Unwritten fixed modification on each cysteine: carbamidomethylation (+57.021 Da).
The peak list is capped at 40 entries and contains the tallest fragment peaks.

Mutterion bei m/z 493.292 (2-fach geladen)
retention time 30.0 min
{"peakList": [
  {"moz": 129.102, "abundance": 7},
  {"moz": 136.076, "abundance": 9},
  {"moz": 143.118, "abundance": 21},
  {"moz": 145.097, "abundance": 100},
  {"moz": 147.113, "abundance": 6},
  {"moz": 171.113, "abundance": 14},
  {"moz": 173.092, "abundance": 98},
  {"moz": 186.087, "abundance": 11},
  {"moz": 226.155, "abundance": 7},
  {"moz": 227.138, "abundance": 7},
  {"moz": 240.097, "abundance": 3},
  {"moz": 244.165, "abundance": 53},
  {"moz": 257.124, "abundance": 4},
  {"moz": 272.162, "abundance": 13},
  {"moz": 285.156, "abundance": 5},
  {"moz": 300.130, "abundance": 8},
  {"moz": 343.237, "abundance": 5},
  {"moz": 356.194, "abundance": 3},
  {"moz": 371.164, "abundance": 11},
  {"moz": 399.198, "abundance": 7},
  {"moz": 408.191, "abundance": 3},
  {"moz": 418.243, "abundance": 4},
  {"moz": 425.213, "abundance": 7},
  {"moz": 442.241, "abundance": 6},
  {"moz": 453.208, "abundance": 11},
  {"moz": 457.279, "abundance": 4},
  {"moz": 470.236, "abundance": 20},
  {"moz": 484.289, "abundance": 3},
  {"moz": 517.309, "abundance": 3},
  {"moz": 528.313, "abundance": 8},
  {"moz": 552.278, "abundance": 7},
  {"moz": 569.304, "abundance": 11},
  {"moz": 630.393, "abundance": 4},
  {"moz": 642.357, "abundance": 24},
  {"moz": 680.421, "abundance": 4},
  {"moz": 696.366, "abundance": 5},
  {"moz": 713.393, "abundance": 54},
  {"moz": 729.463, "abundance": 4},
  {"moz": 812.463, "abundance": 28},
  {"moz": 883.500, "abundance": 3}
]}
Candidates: {"QQVLVSVGR": 0.55}
Measured neutral mass: 984.569 Da
Marked peaks: 729.463: y7; 257.124: b2; 630.393: y6; 418.243: y4; 517.309: y5; 240.097: b2-NH3; 484.289: precursor-H2O^2+; 356.194: b3

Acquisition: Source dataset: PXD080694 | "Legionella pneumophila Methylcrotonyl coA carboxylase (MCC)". The study's record names Legionella pneumophila subsp. pneumophila and Legionella pneumophila subsp. pneumophila str. Philadelphia 1. Digestion enzyme: trypsin. MS/MS acquired on Orbitrap Exploris 240.